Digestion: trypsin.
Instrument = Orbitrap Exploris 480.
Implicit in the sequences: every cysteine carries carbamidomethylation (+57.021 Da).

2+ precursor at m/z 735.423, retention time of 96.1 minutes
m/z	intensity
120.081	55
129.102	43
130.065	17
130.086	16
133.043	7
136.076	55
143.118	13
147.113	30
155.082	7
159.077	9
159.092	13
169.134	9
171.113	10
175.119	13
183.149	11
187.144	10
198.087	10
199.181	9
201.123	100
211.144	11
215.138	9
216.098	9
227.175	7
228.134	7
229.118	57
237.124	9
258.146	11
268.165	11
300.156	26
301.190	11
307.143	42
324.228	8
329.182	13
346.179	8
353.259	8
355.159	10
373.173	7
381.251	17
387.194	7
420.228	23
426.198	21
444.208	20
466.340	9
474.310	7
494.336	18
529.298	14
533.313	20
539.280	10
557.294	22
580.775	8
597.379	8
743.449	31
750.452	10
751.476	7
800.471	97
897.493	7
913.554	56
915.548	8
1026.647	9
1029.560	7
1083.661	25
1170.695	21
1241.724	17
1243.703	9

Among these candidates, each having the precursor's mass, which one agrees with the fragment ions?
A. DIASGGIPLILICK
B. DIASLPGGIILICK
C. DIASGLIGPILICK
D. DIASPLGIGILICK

(C)
Matching b and y ions: 12 for A, 10 for B, 15 for C and 10 for D.

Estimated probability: 99%
Fragment ions: y1-18 = 129.102, y1-17 = 130.086, Imm-C(cam) = 133.043, int. GL-28 = 143.118, y1 = 147.113, int. GP = 155.082, int. AS = 159.077, int. GL = 171.113, int. PI-28 = 183.149, int. ASG-18 = 198.087, int. LI-28 = 199.181, a2 = 201.123, int. PI = 211.144, int. ASG = 216.098, int. LI = 227.175, b2 = 229.118, int. SGL = 258.146, int. IGP = 268.165, b3 = 300.156, y2 = 307.143, int. PIL = 324.228, int. IASG = 329.182, int. LIGP = 381.251, y3 = 420.228, b5-18 = 426.198, b5 = 444.208, a6 = 529.298, y4 = 533.313, b6-18 = 539.280, b6 = 557.294, y6 = 743.449, y7 = 800.471, y8 = 913.554, y9 = 1026.647, y10 = 1083.661, y11 = 1170.695, y12 = 1241.724